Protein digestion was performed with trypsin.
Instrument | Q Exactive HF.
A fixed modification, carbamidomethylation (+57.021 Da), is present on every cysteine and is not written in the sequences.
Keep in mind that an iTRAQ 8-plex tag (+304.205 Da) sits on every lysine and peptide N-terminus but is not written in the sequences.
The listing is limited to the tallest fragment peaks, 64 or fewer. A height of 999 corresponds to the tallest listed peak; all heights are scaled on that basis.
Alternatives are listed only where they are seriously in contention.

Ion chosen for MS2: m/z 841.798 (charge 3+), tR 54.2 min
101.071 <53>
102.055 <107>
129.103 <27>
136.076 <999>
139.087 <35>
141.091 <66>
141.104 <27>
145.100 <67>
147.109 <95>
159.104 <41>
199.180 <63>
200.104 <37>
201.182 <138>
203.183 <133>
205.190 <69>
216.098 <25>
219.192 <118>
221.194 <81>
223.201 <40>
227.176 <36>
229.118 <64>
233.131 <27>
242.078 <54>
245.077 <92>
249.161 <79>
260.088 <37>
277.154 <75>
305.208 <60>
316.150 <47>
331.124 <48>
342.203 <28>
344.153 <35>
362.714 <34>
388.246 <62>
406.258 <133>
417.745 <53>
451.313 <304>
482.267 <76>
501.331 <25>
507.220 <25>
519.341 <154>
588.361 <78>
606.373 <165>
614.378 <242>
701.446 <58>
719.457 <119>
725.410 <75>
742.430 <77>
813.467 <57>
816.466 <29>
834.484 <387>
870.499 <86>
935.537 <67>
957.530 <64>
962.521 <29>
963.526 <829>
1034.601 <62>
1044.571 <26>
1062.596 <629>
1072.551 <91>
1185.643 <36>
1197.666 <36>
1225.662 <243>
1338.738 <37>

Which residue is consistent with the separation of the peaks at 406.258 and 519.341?
The gap comes to 113.083. The residue that fits is leucine or isoleucine (L/I), residue mass 113.084.

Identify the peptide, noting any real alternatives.
TLSLDEVYLIDSGAQYK, 99%

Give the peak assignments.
{"101.07": "Q immonium", "102.06": "E immonium", "136.08": "Y immonium", "199.18": "LI-CO internal", "200.10": "AQ internal", "216.10": "SGA internal", "227.18": "LI internal", "229.12": "LD internal", "242.08": "DSG-H2O internal", "245.08": "DE internal", "249.16": "YL-CO internal", "260.09": "DSG internal", "277.15": "YL internal", "316.15": "SLD internal", "331.12": "DSGA internal", "342.20": "LID internal", "344.15": "SGAQ internal", "406.26": "b1", "451.31": "y1", "501.33": "b2-H2O", "519.34": "b2", "588.36": "b3-H2O", "606.37": "b3", "614.38": "y2", "701.45": "b4-H2O", "719.46": "b4", "725.41": "y3-NH3", "742.43": "y3", "813.47": "y4", "816.47": "b5-H2O", "834.48": "b5", "870.50": "y5", "957.53": "y6", "963.53": "b6", "1034.60": "a7", "1044.57": "b7-H2O", "1062.60": "b7", "1072.55": "y7", "1185.64": "y8", "1197.67": "a8", "1225.66": "b8", "1338.74": "b9"}